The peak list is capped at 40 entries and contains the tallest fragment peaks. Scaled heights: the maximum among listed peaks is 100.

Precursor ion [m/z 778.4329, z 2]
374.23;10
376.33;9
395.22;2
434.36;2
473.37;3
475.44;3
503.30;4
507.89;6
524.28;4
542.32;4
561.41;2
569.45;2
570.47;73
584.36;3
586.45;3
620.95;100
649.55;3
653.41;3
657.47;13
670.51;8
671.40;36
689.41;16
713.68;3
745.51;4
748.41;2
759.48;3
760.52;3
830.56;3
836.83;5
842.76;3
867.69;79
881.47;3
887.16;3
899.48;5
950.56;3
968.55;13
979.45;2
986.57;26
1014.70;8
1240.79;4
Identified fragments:
ion	m/z
y1	376.33
y2	473.37
y3	570.47
y4	657.47
y6	867.69
y6^2	434.36
y7	1014.70
y7^2	507.89
y9	1240.79
y9^2	620.95
y10^2	670.51
b5	542.32
b6	689.41
b8	899.48
b9	986.57
b4-H2O	395.22
b5-H2O	524.28
b6-H2O	671.40
b8-H2O	881.47
b9-H2O	968.55
Matches:
- ESVPEFPLSPPK(+229.16)	99%
Elemental formula: C70[13C]4H115N14[15N]O21 | Monoisotopic mass: 1554.8496 Da | Error: +1.0 ppm | Matched intensity: 86% | Backbone bonds with an ion: 8 of 11 | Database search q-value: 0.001 | Organism: Homo sapiens

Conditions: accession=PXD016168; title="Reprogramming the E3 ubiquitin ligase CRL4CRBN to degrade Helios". Taxon: Homo sapiens. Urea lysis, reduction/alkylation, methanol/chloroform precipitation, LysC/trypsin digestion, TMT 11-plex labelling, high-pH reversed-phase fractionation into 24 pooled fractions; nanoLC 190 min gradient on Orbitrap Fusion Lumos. Sample conditions: run type: fraction series; strain: Jurkat; material: cells; health: T-cell acute lymphoblastic leukemia cell line; time: 4 hours; tmt channels: vehicle (DMSO) x3, ALV1 1 µM, ALV2 1 µM; fraction: 19. The sample was digested using trypsin. Spectra from Orbitrap Fusion Lumos, fragmentation method CID. Fragments were measured at unit resolution, so match them within 0.5 m/z.